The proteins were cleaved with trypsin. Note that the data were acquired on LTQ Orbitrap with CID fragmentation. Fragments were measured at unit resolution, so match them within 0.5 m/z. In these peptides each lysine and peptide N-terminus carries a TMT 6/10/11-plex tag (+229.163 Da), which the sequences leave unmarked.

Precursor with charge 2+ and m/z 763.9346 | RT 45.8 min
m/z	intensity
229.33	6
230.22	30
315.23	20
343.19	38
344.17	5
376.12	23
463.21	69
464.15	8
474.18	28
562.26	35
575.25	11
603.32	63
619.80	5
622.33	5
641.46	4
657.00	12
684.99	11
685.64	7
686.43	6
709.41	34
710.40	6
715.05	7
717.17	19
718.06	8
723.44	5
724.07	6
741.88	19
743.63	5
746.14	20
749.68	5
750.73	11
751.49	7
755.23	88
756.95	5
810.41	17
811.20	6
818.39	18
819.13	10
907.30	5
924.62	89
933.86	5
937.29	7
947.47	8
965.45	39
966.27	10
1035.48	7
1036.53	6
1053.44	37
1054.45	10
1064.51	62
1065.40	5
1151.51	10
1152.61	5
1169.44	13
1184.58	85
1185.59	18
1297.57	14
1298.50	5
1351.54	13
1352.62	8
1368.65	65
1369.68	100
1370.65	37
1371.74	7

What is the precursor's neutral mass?
That works out to 1525.855 Da: (m/z − 1.00728) × 2.

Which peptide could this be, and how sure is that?
LMENTFVSK
P(correct): 0.99

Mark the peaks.
376.12 y1+ +K
463.21 y2+ +S
562.26 y3+ +V
709.41 y4+ +F
810.41 y5+ +T
924.62 y6+ +N
1053.44 y7+ +E
1184.58 y8+ +M
343.19 b1+ +L
474.18 b2+ +M
603.32 b3+ +E
818.39 b5+ +NT
965.45 b6+ +F
1064.51 b7+ +V
1151.51 b8+ +S
1035.48 y7-H2O+
947.47 b6-H2O+
315.23 a1+
575.25 a3+
755.23 precursor-H2O++
464.15 y2+ isotope
710.40 y4+ isotope
966.27 b6+ isotope
1054.45 y7+ isotope
1065.40 b7+ isotope
1152.61 b8+ isotope
1185.59 y8+ isotope

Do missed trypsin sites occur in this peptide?
No missed sites.

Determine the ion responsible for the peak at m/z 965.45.
The peak at m/z 965.45 is b6+: the first 6 residues (LMENTF), charge 1+.